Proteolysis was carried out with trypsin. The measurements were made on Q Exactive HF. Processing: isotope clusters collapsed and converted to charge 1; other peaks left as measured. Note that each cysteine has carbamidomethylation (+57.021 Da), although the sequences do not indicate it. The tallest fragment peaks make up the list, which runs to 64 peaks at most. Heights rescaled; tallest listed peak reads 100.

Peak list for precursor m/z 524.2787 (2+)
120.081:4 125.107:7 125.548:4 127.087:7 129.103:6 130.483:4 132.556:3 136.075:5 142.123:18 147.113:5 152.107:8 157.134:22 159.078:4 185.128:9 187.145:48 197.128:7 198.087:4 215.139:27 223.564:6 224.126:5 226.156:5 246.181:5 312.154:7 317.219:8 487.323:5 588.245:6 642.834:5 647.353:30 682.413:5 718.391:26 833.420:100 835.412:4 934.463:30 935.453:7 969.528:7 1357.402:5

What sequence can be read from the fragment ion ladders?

Taking the precursor at m/z 524.2787 with its charge of 2+, we get a neutral mass of 1046.543 Da.

Series: y; read from: C-terminus; start: water plus a proton (19.018):
y1 147.113: +128.095 = K
y2 246.181: +99.068 = V
y3 317.219: +71.038 = A
y5 487.323: +170.104 = a gap that may be A + V, or G + L/I (this step gives no order)
y6 647.353: +160.030 = C(+57.02)
y7 718.391: +71.038 = A
y8 833.420: +115.029 = D
y9 934.463: +101.043 = T
From the final y ion to the whole peptide (MH+): 113.09 = L/I

These steps get as far as LTDAC<170.104>AVK, leaving the gaps open. I and L are not distinguished.

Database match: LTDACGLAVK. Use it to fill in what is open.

- GL: calculated 170.106, observed 170.104
The whole peptide comes to 1046.543 Da, against 1046.543 measured.

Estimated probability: 99%
Fragment annotation: 833.42 y8, 187.15 a2, 647.35 y6, 934.46 y9, 215.14 b2, 718.39 y7, 157.13 int(LA-28), 185.13 int(LA), 317.22 y3, 312.15 b3-18, 197.13 b2-18, 129.10 y1-18, 147.11 y1, 487.32 y5, 246.18 y2